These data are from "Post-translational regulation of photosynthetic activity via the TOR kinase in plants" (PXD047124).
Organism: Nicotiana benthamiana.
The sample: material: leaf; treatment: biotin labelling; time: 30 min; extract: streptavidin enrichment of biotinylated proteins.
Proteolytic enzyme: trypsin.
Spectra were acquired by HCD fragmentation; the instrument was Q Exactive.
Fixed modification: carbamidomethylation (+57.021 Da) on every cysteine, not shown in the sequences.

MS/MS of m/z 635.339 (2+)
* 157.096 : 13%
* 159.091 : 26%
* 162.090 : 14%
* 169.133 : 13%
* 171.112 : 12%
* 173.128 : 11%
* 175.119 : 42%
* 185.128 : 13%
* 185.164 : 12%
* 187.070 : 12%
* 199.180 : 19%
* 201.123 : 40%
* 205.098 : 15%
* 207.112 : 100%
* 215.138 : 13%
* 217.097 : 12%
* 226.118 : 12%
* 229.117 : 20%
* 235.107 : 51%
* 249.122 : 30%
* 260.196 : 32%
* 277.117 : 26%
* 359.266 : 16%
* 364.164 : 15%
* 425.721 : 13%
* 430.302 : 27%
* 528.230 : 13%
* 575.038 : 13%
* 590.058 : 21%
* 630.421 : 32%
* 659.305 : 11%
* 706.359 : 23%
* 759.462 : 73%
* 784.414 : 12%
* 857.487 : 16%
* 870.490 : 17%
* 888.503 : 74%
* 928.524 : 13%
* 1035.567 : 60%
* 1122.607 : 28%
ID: FSFEETVAVLK, confident, 99%
PTMs: none
Marked peaks: y2 (260.196); y3 (359.266); y4 (430.302); y6 (630.421); y7 (759.462); y8 (888.503); y9 (1035.567); y10 (1122.607); b2 (235.107); y8-H2O (870.490); b2-H2O (217.097); b3-H2O (364.164); a2 (207.112); internal-VA (171.112); internal-TV-CO (173.128); internal-TV (201.123); internal-FE-CO (249.122); internal-FE (277.117)